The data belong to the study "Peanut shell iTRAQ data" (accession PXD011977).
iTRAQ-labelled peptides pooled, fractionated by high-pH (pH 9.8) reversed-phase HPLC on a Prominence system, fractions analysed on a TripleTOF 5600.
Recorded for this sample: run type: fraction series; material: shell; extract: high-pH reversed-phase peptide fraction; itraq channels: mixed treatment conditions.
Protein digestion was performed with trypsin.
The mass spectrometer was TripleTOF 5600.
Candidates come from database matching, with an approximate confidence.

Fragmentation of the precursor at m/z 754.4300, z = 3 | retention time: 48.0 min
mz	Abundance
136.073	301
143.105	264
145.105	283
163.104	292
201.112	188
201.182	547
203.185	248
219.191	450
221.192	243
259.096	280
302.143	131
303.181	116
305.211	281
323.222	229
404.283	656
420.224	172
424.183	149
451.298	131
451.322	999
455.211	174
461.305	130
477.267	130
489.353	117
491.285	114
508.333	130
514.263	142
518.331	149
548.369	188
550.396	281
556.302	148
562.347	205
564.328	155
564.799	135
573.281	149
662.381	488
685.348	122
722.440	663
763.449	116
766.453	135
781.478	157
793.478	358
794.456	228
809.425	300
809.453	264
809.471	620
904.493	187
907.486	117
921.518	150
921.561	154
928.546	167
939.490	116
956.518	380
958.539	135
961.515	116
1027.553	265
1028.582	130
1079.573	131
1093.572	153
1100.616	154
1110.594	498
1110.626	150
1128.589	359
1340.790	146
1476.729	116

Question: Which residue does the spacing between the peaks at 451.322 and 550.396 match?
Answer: The gap comes to 99.074. The residue that fits is valine (V), residue mass 99.068.

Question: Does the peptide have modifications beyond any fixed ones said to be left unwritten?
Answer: Affirmative: an iTRAQ 8-plex tag on the N-terminus and an iTRAQ 8-plex tag on K16.

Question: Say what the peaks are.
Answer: y1 +K[iTRAQ8plex] = 451.322 | y2 +V = 550.396 | y4 +GD = 722.440 | y5 +A = 793.478 | b1 +[iTRAQ8plex]-V = 404.283 | b2 +N = 518.331 | b4 +SG = 662.381 | b5 +F = 809.453 | b6 +F = 956.518 | b7 +A = 1027.553 | b8 +T = 1128.589 | y6-NH3 = 904.493 | b6-NH3 = 939.490 | b8-H2O = 1110.594 | a8 = 1100.616

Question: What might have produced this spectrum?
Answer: [iTRAQ8plex]-VNSGFFATLVQAGDVK[iTRAQ8plex] [confident, 99%]

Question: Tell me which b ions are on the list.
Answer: b1, b2, b4, b5, b6, b7 and b8.